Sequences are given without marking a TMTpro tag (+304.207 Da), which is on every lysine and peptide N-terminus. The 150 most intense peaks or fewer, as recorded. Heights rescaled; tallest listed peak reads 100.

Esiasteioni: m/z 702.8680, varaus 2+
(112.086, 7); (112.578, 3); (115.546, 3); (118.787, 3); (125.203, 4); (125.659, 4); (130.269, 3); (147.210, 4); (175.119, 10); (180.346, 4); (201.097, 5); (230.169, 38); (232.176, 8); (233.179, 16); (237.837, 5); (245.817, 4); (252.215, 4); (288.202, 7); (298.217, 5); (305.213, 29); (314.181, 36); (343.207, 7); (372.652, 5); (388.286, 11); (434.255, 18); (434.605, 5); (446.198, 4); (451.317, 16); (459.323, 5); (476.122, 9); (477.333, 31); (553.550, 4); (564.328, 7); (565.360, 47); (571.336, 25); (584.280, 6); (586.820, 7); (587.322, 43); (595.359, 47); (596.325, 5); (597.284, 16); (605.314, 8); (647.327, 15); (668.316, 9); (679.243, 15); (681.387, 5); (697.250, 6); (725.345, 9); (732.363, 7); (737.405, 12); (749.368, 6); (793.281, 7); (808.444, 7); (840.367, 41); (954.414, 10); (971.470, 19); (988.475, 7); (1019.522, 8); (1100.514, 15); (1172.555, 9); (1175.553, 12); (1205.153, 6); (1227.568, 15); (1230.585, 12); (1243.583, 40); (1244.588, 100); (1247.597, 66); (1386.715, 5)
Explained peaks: 451.317 y(1) +K, 565.360 y(2) +N, 737.405 y(4) +GD, 808.444 y(5) +A, 971.470 y(6) +M[+31.9898], 434.255 b(1) +E, 597.284 b(2) +M[+31.9898], 668.316 b(3) +A, 725.345 b(4) +G, 840.367 b(5) +D, 954.414 b(6) +N, 305.213 cleaved tag
Putative peptide: EM[+31.9898]AGDNK
ID confidence: 90%
Modifications: dioxidation on M2
Monoisotopic mass: 1403.7212 Da
Intensity explained: 23%
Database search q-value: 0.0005

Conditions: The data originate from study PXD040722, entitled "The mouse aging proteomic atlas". Organism(s): Mus musculus. Sample details: strain: C57BL/6J; genotype: wild type; mixed in run: ages 6, 15, 24 and 30 months. Protein digestion was performed with trypsin. Tandem mass spectra were obtained on Orbitrap Fusion Lumos.